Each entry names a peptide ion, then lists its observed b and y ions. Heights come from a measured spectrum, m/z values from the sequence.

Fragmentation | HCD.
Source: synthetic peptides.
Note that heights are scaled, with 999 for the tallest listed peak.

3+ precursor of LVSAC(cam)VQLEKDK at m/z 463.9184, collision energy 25
BEGIN PEAKS
147.113   14 y1
195.621   1 y3^2
213.160   101 b2
262.140   17 y2
300.192   5 b3
316.684   2 y5^2
371.229   2 b4
380.714   1 y6^2
390.235   24 y3
430.248   2 y7^2
510.263   109 y8^2
519.277   25 y4
531.260   5 b5
545.782   57 y9^2
589.298   999 y10^2
630.328   16 b6
632.361   42 y5
638.832   170 y11^2
758.387   2 b7
760.420   52 y6
859.488   50 y7
1019.519   37 y8
1090.556   5 y9
1177.588   4 y10
END PEAKS

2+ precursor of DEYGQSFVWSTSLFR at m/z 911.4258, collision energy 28
BEGIN PEAKS
175.119   137 y1
245.077   340 b2
322.187   84 y2
408.140   119 b3
435.271   49 y3
465.162   41 b4
522.303   120 y4
593.220   101 b5
623.351   145 y5
680.252   81 b6
710.383   522 y6
789.391   45 y13^2
896.462   999 y7
926.389   103 b8
995.531   568 y8
1142.599   370 y9
1229.631   658 y10
1357.690   84 y11
1414.711   259 y12
END PEAKS

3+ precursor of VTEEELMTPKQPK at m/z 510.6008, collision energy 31
BEGIN PEAKS
147.113   67 y1
201.123   390 b2
244.166   431 y2
299.190   47 y5^2
349.713   74 y6^2
372.224   64 y3
415.234   27 y7^2
471.776   135 y8^2
500.319   38 y4
536.297   223 y9^2
597.372   738 y5
600.818   384 y10^2
665.340   723 y11^2
698.420   550 y6
701.335   20 b6
715.863   999 y12^2
829.460   584 y7
942.544   258 y8
1071.587   161 y9
1200.629   86 y10
END PEAKS